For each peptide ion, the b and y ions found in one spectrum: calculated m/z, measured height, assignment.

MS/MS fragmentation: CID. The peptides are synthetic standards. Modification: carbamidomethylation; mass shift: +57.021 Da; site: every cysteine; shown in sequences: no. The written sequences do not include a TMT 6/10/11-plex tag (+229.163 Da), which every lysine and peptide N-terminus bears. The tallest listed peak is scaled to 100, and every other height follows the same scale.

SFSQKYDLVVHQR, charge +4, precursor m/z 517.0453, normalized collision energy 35
(175.119,4) y1
(213.463,2) y5^3
(220.622,9) y3^2
(270.156,15) y4^2
(303.178,11) y2
(317.202,2) b1
(319.690,8) y5^2
(343.854,1) y8^3
(376.232,29) y6^2
(433.746,4) y7^2
(440.236,53) y3
(462.940,5) y9^3
(464.271,14) b2
(505.626,13) y10^3
(518.813,2) b5^2
(534.637,1) y11^3
(539.305,63) y4
(551.303,6) b3
(583.660,3) y12^3
(588.335,8) b11^3
(600.345,11) b6^2
(631.021,8) b12^3
(638.373,29) y5
(657.858,81) b7^2
(679.361,4) b4
(693.906,4) y9^2
(714.400,100) b8^2
(751.457,10) y6
(763.935,61) b9^2
(813.469,14) b10^2
(866.484,4) y7
(874.986,2) y12^2

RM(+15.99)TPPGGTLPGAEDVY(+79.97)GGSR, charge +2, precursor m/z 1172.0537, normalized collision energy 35
(376.194,9) y4
(386.271,9) b1
(533.307,7) b2
(545.714,3) y10^2
(594.240,2) y11^2
(619.224,14) y5
(634.354,32) b3
(650.782,8) y12^2
(655.858,1) b11^2
(691.377,2) b12^2
(701.306,6) y13^2
(718.292,100) y6
(731.407,2) b4
(755.898,4) b13^2
(806.854,4) y16^2
(813.411,11) b14^2
(828.460,4) b5
(833.319,40) y7
(855.380,4) y17^2
(862.946,10) b15^2
(885.481,20) b6
(942.503,22) b7
(962.362,20) y8
(979.422,12) y19^2
(984.460,3) b16^2
(1012.971,4) b17^2
(1033.399,16) y9
(1041.482,4) b18^2
(1043.551,17) b8
(1084.998,17) b19^2
(1090.420,56) y10
(1156.635,61) b9
(1187.473,91) y11
(1253.687,5) b10
(1300.557,11) y12
(1310.709,8) b11
(1381.746,28) b12
(1401.605,6) y13
(1458.626,11) y14
(1510.789,25) b13
(1515.648,24) y15
(1612.700,55) y16
(1625.815,72) b14
(1709.753,34) y17
(1724.884,8) b15
(1810.801,4) y18
(1957.836,4) y19
(1967.914,6) b16

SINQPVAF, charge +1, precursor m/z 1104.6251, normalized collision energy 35
(317.202,3) b1
(430.286,9) b2
(433.245,3) y4
(544.329,23) b3
(561.303,19) y5
(672.388,100) b4
(769.441,11) b5
(868.509,63) b6
(939.546,86) b7

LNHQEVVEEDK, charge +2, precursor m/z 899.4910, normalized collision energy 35
(343.254,12) b1
(376.276,100) y1
(457.297,25) b2
(474.266,1) y6^2
(475.766,2) b6^2
(491.303,25) y2
(594.356,25) b3
(602.817,4) y8^2
(620.345,37) y3
(654.343,2) b9^2
(671.346,3) y9^2
(711.857,3) b10^2
(722.415,35) b4
(728.367,9) y10^2
(749.388,42) y4
(848.456,52) y5
(851.457,48) b5
(947.525,41) y6
(950.526,37) b6
(1049.594,36) b7
(1076.567,35) y7
(1178.637,31) b8
(1204.626,29) y8
(1307.679,21) b9
(1341.685,24) y9
(1422.706,97) b10
(1455.728,21) y10

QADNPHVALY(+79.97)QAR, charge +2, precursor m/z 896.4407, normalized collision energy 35
(358.229,13) b1
(374.215,3) y3
(401.186,5) y6^2
(429.266,10) b2
(446.727,7) b6^2
(496.262,1) b7^2
(519.250,2) y8^2
(531.780,7) b8^2
(544.293,100) b3
(567.776,2) y9^2
(588.322,11) b9^2
(617.244,8) y4
(658.336,57) b4
(682.311,3) y11^2
(709.837,5) b10^2
(717.830,11) y12^2
(730.328,13) y5
(755.389,9) b5
(773.866,14) b11^2
(801.365,49) y6
(809.385,32) b12^2
(900.434,7) y7
(991.516,29) b7
(1037.493,31) y8
(1062.553,9) b8
(1134.546,54) y9
(1175.637,13) b9
(1248.589,72) y10
(1363.615,7) y11
(1418.667,10) b10
(1434.653,10) y12
(1546.725,5) b11
(1617.762,14) b12

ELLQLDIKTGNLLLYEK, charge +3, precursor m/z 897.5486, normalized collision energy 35
(359.213,4) b1
(376.276,17) y1
(472.297,6) b2
(504.321,2) y6^2
(505.318,5) y2
(561.342,2) y7^2
(585.381,5) b3
(589.853,3) y8^2
(668.382,13) y3
(706.450,5) b8^2
(713.440,5) b4
(781.466,11) y4
(785.484,8) b10^2
(819.006,15) y10^2
(826.524,4) b5
(842.506,13) b11^2
(875.548,100) y11^2
(933.061,5) y12^2
(941.551,18) b6
(955.590,17) b13^2
(989.603,7) y13^2
(1007.634,3) y6
(1012.132,12) b14^2
(1053.632,8) y14^2
(1054.635,5) b7
(1093.664,6) b15^2
(1110.174,10) y15^2
(1121.677,3) y7
(1158.185,11) b16^2
(1166.716,7) y16^2
(1178.698,3) y8
(1279.746,6) y9
(1411.892,2) b8
(1569.962,2) b10
(1637.004,9) y10

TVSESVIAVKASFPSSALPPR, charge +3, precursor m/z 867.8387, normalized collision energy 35
(272.172,3) y2
(331.218,15) b1
(369.224,39) y3
(412.735,5) y8^2
(430.286,15) b2
(482.309,4) y4
(486.269,4) y9^2
(517.318,9) b3
(529.785,2) y10^2
(553.346,6) y5
(565.304,2) y11^2
(640.378,6) y6
(646.361,23) b4
(727.410,10) y7
(733.393,23) b5
(736.958,88) b10^2
(743.933,48) y12^2
(772.477,48) b11^2
(793.467,39) y13^2
(815.993,59) b12^2
(824.462,100) y8
(828.985,59) y14^2
(832.461,47) b6
(885.527,30) y15^2
(889.527,60) b13^2
(935.062,9) y16^2
(938.053,2) b14^2
(945.545,38) b7
(971.531,27) y9
(978.578,40) y17^2
(981.569,8) b15^2
(1016.583,42) b8
(1025.085,9) b16^2
(1043.099,11) y18^2
(1058.563,50) y10
(1060.604,59) b17^2
(1086.615,32) y19^2
(1115.651,25) b9
(1117.146,70) b18^2
(1129.600,68) y11
(1136.149,47) y20^2
(1165.672,3) b19^2
(1214.199,26) b20^2
(1472.909,2) b10
(1486.858,19) y12
(1543.946,2) b11
(1585.926,6) y13
(1656.964,9) y14
(1770.047,2) y15
(1778.046,3) b13

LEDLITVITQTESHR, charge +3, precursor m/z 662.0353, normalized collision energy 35
(312.178,11) y2
(315.154,1) y5^2
(343.254,3) b1
(379.183,2) y6^2
(399.210,26) y3
(429.707,14) y7^2
(486.249,17) y8^2
(528.253,23) y4
(535.783,18) y9^2
(586.307,26) y10^2
(587.324,22) b3
(629.300,68) y5
(642.849,12) y11^2
(699.391,9) y12^2
(700.408,55) b4
(757.359,44) y6
(813.492,42) b5
(821.426,1) y14^2
(858.406,100) y7
(905.493,13) b14^2
(914.540,45) b6
(971.490,51) y8
(1013.608,31) b7
(1070.559,10) y9
(1126.692,22) b8
(1171.607,8) y10
(1227.740,5) b9
(1284.691,2) y11

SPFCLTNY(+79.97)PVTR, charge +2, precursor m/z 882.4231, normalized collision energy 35
(276.167,3) y2
(317.202,24) b1
(375.235,7) y3
(414.255,2) b2
(472.288,16) y4
(561.323,9) b3
(602.265,4) y9^2
(675.799,6) y10^2
(715.317,13) y5
(721.354,9) b4
(724.326,10) y11^2
(829.360,24) y6
(834.438,100) b5
(930.408,18) y7
(935.486,10) b6
(1043.492,6) y8
(1049.529,11) b7
(1203.523,5) y9
(1292.558,12) b8
(1350.591,8) y10
(1389.611,46) b9
(1447.644,30) y11
(1488.680,3) b10
(1589.727,11) b11

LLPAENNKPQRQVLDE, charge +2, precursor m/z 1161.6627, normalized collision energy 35
(343.254,3) b1
(456.338,8) b2
(624.428,1) b4
(753.471,4) b5
(759.400,1) y6
(785.431,1) y11^2
(860.517,6) b11^2
(867.514,2) b6
(924.546,5) b12^2
(933.997,8) y14^2
(974.081,6) b13^2
(981.557,3) b7
(984.511,7) y8
(990.539,6) y15^2
(1030.623,6) b14^2
(1088.136,100) b15^2
(1338.815,5) b8
(1341.769,2) y9
(1455.812,1) y10
(1569.855,4) y11
(1720.027,5) b11
(1866.987,12) y14
(1980.071,2) y15

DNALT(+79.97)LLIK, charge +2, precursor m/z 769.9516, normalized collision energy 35
(345.197,18) b1
(376.276,72) y1
(459.240,11) b2
(489.360,43) y2
(505.317,3) y6^2
(530.277,11) b3
(540.835,4) y7^2
(597.857,5) y8^2
(602.444,39) y3
(643.361,41) b4
(715.528,100) y4
(824.375,3) b5
(896.542,7) y5
(937.459,3) b6
(1009.626,4) y6
(1050.543,19) b7
(1080.663,6) y7
(1163.627,23) b8
(1194.706,17) y8

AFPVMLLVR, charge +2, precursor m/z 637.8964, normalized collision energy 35
(274.187,4) y2
(301.207,45) b1
(387.271,4) y3
(448.276,56) b2
(500.355,5) y4
(545.328,4) b3
(631.396,4) y5
(644.397,19) b4
(730.464,4) y6
(775.437,49) b5
(827.517,100) y7
(888.521,43) b6
(974.586,55) y8
(1001.606,37) b7
(1100.674,28) b8

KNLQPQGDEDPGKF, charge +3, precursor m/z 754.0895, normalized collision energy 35
(294.218,1) b1^2
(351.239,3) b2^2
(407.781,7) b3^2
(471.810,33) b4^2
(520.337,2) b5^2
(523.344,3) y2
(580.366,2) y3
(584.366,10) b6^2
(587.428,2) b1
(612.877,3) b7^2
(659.827,11) y10^2
(670.390,29) b8^2
(677.418,82) y4
(701.471,2) b2
(734.912,10) b9^2
(792.445,100) y5
(814.555,4) b3
(921.488,7) y6
(942.614,28) b4
(1036.515,2) y7
(1093.536,7) y8
(1318.648,9) y10
(1583.843,2) b10

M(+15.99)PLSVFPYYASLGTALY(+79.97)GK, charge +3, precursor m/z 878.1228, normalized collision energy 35
(376.276,13) y1
(377.206,3) b1
(430.728,100) y5^2
(433.297,19) y2
(474.258,4) b2
(481.251,1) y6^2
(509.762,2) y7^2
(566.304,1) y8^2
(587.342,7) b3
(609.820,3) y9^2
(645.339,3) y10^2
(674.374,2) b4
(676.327,23) y3
(726.870,2) y11^2
(773.443,12) b5
(789.411,30) y4
(808.402,4) y12^2
(856.929,60) y13^2
(860.448,78) y5
(920.511,11) b6
(930.463,1) y14^2
(961.496,6) y6
(979.997,11) y15^2
(1017.564,2) b7
(1018.517,9) y7
(1023.513,2) y16^2
(1080.055,2) y17^2
(1128.581,2) y18^2
(1131.601,2) y8
(1180.627,4) b8
(1218.633,3) y9
(1343.691,2) b9
(1414.728,6) b10
(1501.760,2) b11
(1614.844,2) b12
(1615.797,2) y12